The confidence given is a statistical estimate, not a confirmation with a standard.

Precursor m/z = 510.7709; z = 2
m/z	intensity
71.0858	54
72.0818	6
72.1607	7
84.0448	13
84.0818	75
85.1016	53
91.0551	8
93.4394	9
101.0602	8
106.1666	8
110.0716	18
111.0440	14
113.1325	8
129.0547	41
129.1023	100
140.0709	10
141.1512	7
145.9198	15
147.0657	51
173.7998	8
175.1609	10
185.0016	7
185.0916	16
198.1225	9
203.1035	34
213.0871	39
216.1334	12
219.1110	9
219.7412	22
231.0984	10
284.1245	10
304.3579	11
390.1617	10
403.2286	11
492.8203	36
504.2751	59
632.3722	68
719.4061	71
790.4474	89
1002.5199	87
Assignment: ETASKTREV
Assignment confidence: confident, 99%
Modified residues: none | Calculated mass: 1019.5247 Da | Matched intensity: 43% | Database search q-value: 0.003 | From protein: Coiled-coil domain-containing protein 121 (CCDC121, Q6ZUS5) | Residues: 134-142 | Protein's organism: Homo sapiens | Neutral mass: 1019.527 Da | Stretches of unproven order: E1-T2, R7-V9
Ions assigned: V immonium at 72.08; E-H2O immonium at 84.04; K-NH3 immonium at 84.08; a2 at 203.10; b2-H2O at 213.09; b2 at 231.10; b3-H2O at 284.12; y3 at 403.23; y4 at 504.28; y5 at 632.37; y6 at 719.41; y7 at 790.45

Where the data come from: Species of origin: Homo sapiens. Sample details: extract: MHC class I immunoprecipitated peptides. These are peptides measured without any protease digest. What were the spectra measured on? orbitrap.